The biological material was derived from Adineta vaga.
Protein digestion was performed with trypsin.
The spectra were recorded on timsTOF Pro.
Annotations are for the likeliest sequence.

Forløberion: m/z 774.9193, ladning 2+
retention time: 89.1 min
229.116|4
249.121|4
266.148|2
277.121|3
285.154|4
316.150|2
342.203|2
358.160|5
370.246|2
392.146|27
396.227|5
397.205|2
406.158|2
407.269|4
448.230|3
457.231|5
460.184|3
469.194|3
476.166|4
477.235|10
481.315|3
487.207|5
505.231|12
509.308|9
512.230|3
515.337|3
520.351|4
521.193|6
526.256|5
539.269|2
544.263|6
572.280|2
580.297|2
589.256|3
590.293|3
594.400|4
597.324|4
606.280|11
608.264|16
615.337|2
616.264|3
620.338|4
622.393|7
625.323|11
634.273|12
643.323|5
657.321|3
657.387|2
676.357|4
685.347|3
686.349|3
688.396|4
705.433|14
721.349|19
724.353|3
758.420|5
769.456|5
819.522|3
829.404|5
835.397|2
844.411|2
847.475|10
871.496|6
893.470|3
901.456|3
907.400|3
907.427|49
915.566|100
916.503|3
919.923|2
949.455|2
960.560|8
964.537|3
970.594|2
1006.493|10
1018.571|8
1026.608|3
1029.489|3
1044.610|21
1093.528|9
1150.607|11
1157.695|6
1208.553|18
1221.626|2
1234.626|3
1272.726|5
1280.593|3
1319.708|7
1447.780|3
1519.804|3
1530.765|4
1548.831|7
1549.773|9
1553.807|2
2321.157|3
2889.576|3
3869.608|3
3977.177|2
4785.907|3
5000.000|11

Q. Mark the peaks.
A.
  407.269 y3
  520.351 y4
  705.433 y6
  915.566 y8
  1044.610 y9
  1157.695 y10
  1272.726 y11
  277.121 b2
  392.146 b3
  505.231 b4
  634.273 b5
  844.411 b7
  1029.489 b9
  1026.608 y9-18
  616.264 b5-18
  249.121 a2
  477.235 a4
  606.280 a5
  1548.831 precursor
  358.160 int EDL
  396.227 int PLGQ
  487.207 int EDLE
  509.308 int PLGQI
  622.393 int PLGQIL

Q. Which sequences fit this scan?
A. FEDLEPLGQILFK (high)

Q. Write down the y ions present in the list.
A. y3, y4, y6, y8, y9, y10 and y11.